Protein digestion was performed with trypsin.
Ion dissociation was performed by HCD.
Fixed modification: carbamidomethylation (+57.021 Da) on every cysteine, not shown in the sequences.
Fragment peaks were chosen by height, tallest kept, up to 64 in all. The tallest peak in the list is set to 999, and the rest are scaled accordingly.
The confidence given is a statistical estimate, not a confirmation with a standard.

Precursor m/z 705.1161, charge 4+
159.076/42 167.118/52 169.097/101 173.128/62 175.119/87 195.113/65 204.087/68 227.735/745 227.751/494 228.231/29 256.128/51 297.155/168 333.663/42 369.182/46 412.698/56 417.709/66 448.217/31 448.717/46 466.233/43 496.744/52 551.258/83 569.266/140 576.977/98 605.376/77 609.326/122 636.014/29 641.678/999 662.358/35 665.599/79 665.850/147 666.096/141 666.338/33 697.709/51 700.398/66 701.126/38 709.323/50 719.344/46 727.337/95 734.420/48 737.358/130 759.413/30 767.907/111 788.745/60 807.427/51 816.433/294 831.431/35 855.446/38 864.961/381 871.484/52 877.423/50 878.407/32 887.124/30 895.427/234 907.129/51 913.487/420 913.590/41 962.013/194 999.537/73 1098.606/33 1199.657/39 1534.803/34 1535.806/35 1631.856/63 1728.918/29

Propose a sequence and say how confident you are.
{"SAPAQGGSAPAPPPPPTHTVQHEGFLLR": "high"}

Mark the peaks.
159.08 -> b2, 167.12 -> PP-CO internal, 169.10 -> AP internal, 175.12 -> y1, 195.11 -> PP internal, 256.13 -> b3, 297.16 -> PAQ internal, 551.26 -> b7-H2O, 569.27 -> b7, 576.98 -> y15+++, 605.38 -> y5, 609.33 -> y16+++, 641.68 -> y17+++, 665.60 -> y26++++, 665.85 -> y26++++ M+1, 666.10 -> y26++++ M+2, 697.71 -> y19+++, 709.32 -> b9-H2O, 727.34 -> b9, 734.42 -> y6, 767.91 -> y13++, 807.43 -> y14-H2O++, 816.43 -> y14++, 864.96 -> y15++, 871.48 -> y7, 877.42 -> b11-H2O, 878.41 -> b11-NH3, 887.12 -> y26+++, 895.43 -> b11, 913.49 -> y16++, 962.01 -> y17++, 999.54 -> y8, 1098.61 -> y9, 1199.66 -> y10, 1534.80 -> y13, 1535.81 -> y13 M+1, 1631.86 -> y14, 1728.92 -> y15